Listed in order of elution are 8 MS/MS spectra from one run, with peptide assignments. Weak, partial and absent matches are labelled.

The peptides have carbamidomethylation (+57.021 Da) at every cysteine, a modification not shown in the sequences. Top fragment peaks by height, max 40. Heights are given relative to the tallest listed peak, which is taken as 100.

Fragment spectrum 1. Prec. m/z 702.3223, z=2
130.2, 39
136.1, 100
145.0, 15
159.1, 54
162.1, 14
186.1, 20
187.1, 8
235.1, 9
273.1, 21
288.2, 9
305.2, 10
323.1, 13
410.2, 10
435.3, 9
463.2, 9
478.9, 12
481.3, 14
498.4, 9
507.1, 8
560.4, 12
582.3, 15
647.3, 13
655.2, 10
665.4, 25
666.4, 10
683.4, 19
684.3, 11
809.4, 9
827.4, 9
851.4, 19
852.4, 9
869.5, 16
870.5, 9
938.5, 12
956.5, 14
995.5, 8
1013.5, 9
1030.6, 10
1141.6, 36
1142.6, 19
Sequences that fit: unidentified
Neutral mass: 1402.630 Da

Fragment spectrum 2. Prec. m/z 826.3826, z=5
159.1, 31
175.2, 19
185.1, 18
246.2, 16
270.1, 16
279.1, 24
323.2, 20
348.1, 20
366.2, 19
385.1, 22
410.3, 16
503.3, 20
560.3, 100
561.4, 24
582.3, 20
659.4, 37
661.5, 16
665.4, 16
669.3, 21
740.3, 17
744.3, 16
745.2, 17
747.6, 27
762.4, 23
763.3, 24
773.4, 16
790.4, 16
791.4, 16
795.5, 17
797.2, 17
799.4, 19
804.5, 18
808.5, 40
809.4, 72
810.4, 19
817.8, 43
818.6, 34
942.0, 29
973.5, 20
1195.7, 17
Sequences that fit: unidentified
Neutral mass: 4126.877 Da

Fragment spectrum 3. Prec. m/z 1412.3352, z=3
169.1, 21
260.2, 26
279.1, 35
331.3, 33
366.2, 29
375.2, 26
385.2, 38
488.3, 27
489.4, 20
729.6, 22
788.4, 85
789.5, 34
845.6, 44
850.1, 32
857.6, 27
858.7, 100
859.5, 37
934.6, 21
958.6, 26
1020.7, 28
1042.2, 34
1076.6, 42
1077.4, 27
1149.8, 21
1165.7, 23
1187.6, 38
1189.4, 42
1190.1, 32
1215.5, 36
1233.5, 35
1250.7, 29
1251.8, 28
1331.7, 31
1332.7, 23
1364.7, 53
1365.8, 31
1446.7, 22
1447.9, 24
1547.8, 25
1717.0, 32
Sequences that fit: no confident match
Neutral mass: 4233.984 Da

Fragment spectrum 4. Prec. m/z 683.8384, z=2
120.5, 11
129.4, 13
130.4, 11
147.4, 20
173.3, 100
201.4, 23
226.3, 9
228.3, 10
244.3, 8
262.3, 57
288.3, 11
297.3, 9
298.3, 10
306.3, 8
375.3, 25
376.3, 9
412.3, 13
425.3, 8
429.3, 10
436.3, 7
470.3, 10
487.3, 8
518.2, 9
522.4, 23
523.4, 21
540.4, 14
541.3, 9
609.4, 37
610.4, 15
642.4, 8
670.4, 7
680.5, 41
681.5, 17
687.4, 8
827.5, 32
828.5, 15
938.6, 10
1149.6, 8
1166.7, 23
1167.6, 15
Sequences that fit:
  VTTSYGGYYISR | speculative, 25%
  ISSNSM(ox)GRLEEK | speculative, 5%
Different peptides fit this precursor.
Neutral mass: 1365.662 Da
Fragment matches for the first candidate: 173.3 [a2] | 262.3 [y2] | 609.4 [b6] | 375.3 [y3] | 1166.7 [y10] | 201.4 [b2] | 610.4 [b6 M+1] | 1167.6 [y10 M+1] | 376.3 [y3 M+1] | 244.3 [y2-H2O] | 1149.6 [y10-NH3]

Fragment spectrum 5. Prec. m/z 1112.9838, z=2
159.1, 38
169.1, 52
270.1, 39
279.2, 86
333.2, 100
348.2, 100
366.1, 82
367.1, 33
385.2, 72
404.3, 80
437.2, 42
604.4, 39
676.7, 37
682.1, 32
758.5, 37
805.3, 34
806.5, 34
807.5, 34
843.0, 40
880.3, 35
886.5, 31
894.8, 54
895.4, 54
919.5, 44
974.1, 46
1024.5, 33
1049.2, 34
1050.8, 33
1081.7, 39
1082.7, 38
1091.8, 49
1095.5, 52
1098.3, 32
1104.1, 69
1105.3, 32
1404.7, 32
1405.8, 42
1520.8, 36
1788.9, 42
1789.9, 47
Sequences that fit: no confident match
Neutral mass: 2223.953 Da

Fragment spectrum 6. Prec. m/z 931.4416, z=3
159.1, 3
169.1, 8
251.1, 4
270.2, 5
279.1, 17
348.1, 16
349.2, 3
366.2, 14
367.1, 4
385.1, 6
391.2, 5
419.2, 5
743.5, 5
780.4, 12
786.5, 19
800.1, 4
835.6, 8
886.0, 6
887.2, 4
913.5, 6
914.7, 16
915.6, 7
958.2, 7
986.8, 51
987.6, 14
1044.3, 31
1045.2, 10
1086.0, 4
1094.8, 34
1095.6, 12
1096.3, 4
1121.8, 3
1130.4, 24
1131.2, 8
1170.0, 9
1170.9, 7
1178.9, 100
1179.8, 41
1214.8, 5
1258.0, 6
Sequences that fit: unknown
Neutral mass: 2791.303 Da

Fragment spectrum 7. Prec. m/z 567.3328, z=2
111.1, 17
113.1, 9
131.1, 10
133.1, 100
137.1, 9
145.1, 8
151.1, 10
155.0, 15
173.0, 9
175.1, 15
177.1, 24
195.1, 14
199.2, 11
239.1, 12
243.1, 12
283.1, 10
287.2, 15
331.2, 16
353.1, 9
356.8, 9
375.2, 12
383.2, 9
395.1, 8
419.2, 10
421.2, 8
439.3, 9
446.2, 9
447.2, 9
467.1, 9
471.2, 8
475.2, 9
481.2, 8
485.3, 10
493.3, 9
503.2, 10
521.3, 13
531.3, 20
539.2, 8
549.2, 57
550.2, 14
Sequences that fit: unknown
Neutral mass: 1132.651 Da

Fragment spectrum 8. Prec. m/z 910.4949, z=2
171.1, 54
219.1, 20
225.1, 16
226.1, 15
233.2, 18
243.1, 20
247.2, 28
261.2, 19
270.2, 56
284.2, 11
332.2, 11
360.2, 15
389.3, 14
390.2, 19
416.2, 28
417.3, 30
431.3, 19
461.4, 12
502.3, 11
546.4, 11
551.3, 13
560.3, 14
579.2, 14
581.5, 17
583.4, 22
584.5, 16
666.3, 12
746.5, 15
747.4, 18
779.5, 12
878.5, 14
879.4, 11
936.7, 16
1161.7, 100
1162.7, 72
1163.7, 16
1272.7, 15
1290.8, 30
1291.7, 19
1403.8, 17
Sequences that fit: not identified
Neutral mass: 1818.975 Da

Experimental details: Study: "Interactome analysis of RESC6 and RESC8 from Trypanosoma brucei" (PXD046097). Taxonomy: Trypanosoma brucei. Biotin labelling (100 µM, 20 min), mitochondrial isolation, streptavidin bead pulldown, SDS-aided on-bead precipitation and trypsin digestion; nano-LC on a 65 cm CSH C18 column, Orbitrap Fusion Lumos, DDA with HCD and ion trap MS2. Experimental condition: strain: procyclic form 29-13; material: mitochondrial extract; extract: streptavidin pulldown of biotinylated proteins; genotype: RESC8-TurboID, RESC14 RNAi. Proteins were cut into peptides with trypsin. Acquired on Orbitrap Fusion Lumos with HCD. Fragment masses are of low resolution, good to about 0.5 m/z.